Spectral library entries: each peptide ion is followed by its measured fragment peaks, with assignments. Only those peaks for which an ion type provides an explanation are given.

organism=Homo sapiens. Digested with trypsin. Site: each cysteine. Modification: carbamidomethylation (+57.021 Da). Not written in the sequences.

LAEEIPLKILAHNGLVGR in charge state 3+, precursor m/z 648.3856
[157.1336,41] "a2"; [183.1491,12] "IP-CO internal"; [185.1285,48] "b2"
[201.0870,13] "AE internal"; [211.1441,10] "IP internal"; [232.1400,11] "y2"
[241.0808,7] "EE-H2O internal"; [259.0925,27] "EE internal"; [314.1708,15] "b3"
[330.1292,22] "AEE internal"; [339.2389,21] "PLK internal"; [376.7110,11] "y7^2"
[415.2163,10] "a4"; [443.2135,35] "b4"; [452.3218,16] "IPLK internal"
[501.3138,20] "y5"; [565.4071,10] "PLKIL internal"; [589.3632,16] "y11^2"
[615.3582,27] "y6"; [636.4431,11] "PLKILA internal"; [685.9184,8] "y13-NH3^2"
[694.4303,100] "y13^2"; [750.9719,18] "y14^2"; [752.4113,23] "y7"
[815.4896,9] "y15^2"; [823.4539,32] "y8"; [880.0167,24] "y16^2"
[915.5342,13] "y17^2"; [936.5383,35] "y9"; [1049.6218,24] "y10"
[1177.7080,7] "y11"
Estimated confidence: 99%

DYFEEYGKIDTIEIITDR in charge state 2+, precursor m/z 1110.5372
[175.1191,70] "y1"; [186.1237,16] "GK internal"; [251.1027,36] "a2"
[259.0919,14] "EE internal"; [277.1184,42] "FE internal"; [279.0974,64] "b2"
[349.1882,11] "YGK internal"; [391.1935,34] "y3"; [406.1608,41] "FEE internal"
[422.1550,7] "EEY internal"; [426.1652,38] "b3"; [504.2780,34] "y4"
[527.2141,8] "a4"; [537.1943,7] "b4-H2O"; [555.2079,37] "b4"
[569.2255,9] "YFEE internal"; [617.3623,31] "y5"; [656.2514,11] "a5"
[666.2346,8] "b5-H2O"; [684.2508,38] "b5"; [746.4022,30] "y6"
[768.9194,10] "y13^2"; [833.4337,10] "y14^2"; [847.3192,13] "b6"
[859.4882,15] "y7"; [897.9645,7] "y15^2"; [904.3328,8] "b7"
[960.5356,51] "y8"; [971.4949,13] "y16^2"; [1053.0226,10] "y17^2"
[1075.5620,87] "y9"; [1102.0360,15] "prec-NH3^2"; [1145.5133,22] "b9"
[1188.6473,96] "y10"; [1260.5374,14] "b10"; [1316.7390,28] "y11"
[1373.7609,100] "y12"; [1536.8291,55] "y13"; [1665.8660,21] "y14"
[1794.9147,10] "y15"
Estimated confidence: 99%